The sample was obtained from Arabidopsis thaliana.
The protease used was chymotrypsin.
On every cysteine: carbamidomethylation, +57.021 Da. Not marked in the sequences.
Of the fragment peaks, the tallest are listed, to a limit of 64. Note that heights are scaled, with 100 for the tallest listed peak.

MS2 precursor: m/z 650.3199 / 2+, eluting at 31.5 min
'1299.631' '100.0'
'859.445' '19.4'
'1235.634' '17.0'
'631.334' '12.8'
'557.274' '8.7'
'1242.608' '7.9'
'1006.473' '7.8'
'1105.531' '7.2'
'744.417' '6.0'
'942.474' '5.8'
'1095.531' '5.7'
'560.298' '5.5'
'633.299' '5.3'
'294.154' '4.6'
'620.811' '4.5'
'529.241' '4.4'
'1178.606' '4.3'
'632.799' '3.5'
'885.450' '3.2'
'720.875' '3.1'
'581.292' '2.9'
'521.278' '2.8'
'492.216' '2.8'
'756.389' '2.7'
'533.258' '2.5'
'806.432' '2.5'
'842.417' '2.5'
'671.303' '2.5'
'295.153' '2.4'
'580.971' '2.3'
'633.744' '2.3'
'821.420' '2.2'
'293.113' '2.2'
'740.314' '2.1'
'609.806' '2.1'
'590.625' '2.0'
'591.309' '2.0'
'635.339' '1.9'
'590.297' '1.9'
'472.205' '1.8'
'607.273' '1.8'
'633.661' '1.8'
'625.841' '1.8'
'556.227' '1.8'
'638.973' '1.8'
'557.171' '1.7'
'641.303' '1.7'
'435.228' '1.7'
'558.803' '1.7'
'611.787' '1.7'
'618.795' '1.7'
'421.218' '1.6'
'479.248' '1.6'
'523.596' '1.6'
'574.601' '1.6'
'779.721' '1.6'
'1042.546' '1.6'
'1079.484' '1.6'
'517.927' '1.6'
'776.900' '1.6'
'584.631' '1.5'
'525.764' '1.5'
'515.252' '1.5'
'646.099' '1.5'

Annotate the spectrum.
y4 = 560.298 | y5 = 631.334 | y6 = 744.417 | y7 = 859.445 | y8 = 1006.473 | y9 = 1105.531 | y10 = 1242.608 | b3 = 294.154 | b5 = 556.227 | b10 = 1095.531 | y7-NH3 = 842.417 | y7-H2O++ = 421.218 | y10-CH4SO = 1178.606 | precursor-H2O++ = 641.303 | precursor = 1299.631

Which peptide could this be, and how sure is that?
GHVM(+15.99)DIAAQRW
Estimated confidence: confident, 99%

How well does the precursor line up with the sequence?
m/z calculated: 650.3168. Resulting error: +4.8 ppm.